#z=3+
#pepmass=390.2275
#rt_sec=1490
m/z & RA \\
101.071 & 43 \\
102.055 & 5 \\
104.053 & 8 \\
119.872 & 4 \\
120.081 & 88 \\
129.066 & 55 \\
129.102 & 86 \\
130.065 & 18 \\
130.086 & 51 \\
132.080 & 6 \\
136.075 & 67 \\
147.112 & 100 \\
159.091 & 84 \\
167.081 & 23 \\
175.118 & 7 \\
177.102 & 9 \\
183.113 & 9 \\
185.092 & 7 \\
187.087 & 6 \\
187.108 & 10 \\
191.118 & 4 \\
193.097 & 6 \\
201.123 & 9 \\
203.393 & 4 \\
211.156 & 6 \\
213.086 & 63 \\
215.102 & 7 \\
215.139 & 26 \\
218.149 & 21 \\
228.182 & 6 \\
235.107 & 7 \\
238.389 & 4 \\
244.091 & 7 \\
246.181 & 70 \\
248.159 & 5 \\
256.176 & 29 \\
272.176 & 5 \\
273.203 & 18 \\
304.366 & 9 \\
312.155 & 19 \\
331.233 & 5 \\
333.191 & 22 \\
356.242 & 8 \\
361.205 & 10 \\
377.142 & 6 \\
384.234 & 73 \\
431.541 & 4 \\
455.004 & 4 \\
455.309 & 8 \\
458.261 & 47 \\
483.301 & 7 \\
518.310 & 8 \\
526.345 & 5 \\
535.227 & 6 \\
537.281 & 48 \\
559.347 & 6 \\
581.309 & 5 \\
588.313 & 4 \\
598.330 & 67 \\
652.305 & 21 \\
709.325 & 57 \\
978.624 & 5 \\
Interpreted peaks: 147.112 -> y(1) +K, 246.181 -> y(2) +V, 361.205 -> y(3) +D, 458.261 -> y(4) +P, 256.176 -> b(2) +RV, 384.234 -> b(3) +Q, 483.301 -> b(4) +V, 598.330 -> b(5) +D, 129.102 -> y(1)-H2O, 130.086 -> y(1)-NH3, 120.081 -> b(2)-NH3^2, 581.309 -> b(5)-NH3, 228.182 -> a(2), 356.242 -> a(3), 455.309 -> a(4), 312.155 -> internal PDV, 101.071 -> Imm-Q
Peptide candidates:
1. RVQVDLPDVK (99%)
PTMs: none
Chemical formula: C51H89N15O16
Monoisotopic mass: 1167.6612 Da
Explained intensity: 50%
Bonds covered: 8 of 9
Neutral mass: 1167.661 Da
Residues the ladder does not order: R1-V2

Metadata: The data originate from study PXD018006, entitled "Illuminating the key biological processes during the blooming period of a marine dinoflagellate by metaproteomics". Sample species: Prorocentrum donghaiense. Metaproteomic comparison of field-collected cells of the bloom-forming marine dinoflagellate Prorocentrum donghaiense at non-bloom, mid-bloom and late-bloom stages, asking how high biomass growth is sustained under low CO2 and inorganic nutrients. The deposited runs appear to be high-pH fractions of peptide samples. Experimental condition: material: cells (field phytoplankton); setting: coastal sea, dinoflagellate bloom area; extract: tryptic peptides, high-pH reversed-phase fraction. For digestion, trypsin was used. Recorded with HCD fragmentation (instrument: Q Exactive HF).